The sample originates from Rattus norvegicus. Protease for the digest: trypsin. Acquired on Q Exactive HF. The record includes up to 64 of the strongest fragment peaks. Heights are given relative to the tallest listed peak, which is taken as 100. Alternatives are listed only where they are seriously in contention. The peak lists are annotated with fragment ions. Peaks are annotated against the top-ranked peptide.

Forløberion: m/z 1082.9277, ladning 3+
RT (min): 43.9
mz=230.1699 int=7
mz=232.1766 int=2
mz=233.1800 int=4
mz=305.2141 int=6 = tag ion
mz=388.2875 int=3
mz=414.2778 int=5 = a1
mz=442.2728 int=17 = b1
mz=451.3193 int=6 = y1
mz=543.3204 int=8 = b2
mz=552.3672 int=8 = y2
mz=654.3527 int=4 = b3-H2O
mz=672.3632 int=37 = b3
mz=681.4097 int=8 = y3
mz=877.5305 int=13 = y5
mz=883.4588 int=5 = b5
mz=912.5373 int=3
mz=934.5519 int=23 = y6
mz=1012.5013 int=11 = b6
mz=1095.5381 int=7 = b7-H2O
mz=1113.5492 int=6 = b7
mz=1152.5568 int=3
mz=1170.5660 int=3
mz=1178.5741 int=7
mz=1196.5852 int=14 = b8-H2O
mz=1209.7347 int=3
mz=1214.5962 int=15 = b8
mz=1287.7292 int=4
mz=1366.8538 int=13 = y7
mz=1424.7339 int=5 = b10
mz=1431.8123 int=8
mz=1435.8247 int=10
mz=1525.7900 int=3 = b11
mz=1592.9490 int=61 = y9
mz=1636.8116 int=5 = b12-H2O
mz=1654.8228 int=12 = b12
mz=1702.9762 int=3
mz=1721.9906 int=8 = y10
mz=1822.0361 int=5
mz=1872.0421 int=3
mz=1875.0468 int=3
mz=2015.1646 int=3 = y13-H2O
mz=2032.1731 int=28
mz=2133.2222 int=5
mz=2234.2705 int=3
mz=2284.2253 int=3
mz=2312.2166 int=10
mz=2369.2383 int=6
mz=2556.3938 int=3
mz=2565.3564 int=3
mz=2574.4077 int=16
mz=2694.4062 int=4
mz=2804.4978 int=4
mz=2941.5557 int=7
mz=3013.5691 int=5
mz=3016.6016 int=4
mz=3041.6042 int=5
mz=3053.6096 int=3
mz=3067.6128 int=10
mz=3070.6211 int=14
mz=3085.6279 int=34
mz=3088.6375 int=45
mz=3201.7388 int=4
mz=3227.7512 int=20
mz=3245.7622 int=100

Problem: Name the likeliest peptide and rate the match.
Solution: [+304.2071]-HTEPNETTPLTEPEK[+304.2071]GPVETK[+304.2071] [firm, 99%]

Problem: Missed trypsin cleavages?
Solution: 1, after K15.

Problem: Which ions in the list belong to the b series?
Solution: b1, b2, b3, b5, b6, b7, b8, b10, b11 and b12.

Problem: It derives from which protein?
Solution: Neural cell adhesion molecule 1 (Ncam1, P13596), residues 806 to 826.